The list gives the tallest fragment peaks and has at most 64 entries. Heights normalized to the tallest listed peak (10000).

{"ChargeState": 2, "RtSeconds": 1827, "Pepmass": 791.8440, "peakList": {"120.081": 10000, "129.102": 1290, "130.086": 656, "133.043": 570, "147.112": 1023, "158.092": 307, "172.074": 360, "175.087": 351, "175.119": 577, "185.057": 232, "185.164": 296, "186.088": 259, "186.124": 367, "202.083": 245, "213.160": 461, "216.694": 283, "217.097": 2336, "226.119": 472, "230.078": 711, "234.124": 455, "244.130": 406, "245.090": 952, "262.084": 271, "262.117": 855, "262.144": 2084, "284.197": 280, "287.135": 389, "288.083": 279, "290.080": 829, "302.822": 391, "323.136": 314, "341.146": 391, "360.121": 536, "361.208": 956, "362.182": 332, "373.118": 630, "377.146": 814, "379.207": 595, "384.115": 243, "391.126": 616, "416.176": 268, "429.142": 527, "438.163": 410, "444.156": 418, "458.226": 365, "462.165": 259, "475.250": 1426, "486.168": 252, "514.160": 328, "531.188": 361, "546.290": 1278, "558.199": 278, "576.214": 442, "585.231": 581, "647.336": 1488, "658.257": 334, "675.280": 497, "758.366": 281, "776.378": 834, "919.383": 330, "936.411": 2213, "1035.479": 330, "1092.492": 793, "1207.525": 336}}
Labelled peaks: 147.112 is y1+ +K, 262.144 is y2+ +D, 361.208 is y3+ +V, 475.250 is y4+ +N, 546.290 is y5+ +A, 647.336 is y6+ +T, 776.378 is y7+ +E, 936.411 is y8+ +C[Carbamidomethyl], 1035.479 is y9+ +V, 1092.492 is y10+ +G, 262.117 is b2+ +FN, 377.146 is b3+ +D, 129.102 is y1-H2O+, 130.086 is y1-NH3+, 244.130 is y2-H2O+, 458.226 is y4-NH3+, 758.366 is y7-H2O+, 919.383 is y8-NH3+, 245.090 is b2-NH3+, 360.121 is b3-NH3+, 531.188 is b5-NH3+, 234.124 is a2+, 158.092 is AN-CO internal, 186.088 is AN internal, 202.083 is ND-CO internal, 230.078 is ND internal, 262.084 is C[Carbamidomethyl]E-CO internal, 287.135 is TAN internal, 290.080 is C[Carbamidomethyl]E internal, 373.118 is C[Carbamidomethyl]ET-H2O internal, 391.126 is C[Carbamidomethyl]ET internal, 416.176 is ETAN internal, 462.165 is C[Carbamidomethyl]ETA internal, 120.081 is imm F, 133.043 is imm C(cam)
Assignment: FNDNGVC[Carbamidomethyl]ETANVDK
Conf.: almost certain, 99%
PTMs: carbamidomethylation on C7
Intensity explained: 73%
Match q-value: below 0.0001
Source protein: DNA topoisomerase (traE, B1VJ64)
Residues: 470-483
Species: Proteus mirabilis
Precursor neutral mass: 1581.673 Da
Order not fixed by the main ion series: F1-N2

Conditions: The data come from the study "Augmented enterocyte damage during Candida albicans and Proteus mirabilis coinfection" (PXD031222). Species in the dataset: Candida albicans and Proteus mirabilis HI4320. Sample details: strain: HI4320; medium: KBM cell culture medium; treatment: none (unconditioned medium); time: 5 h. Protease used: trypsin. Note that the instrument was Q Exactive HF.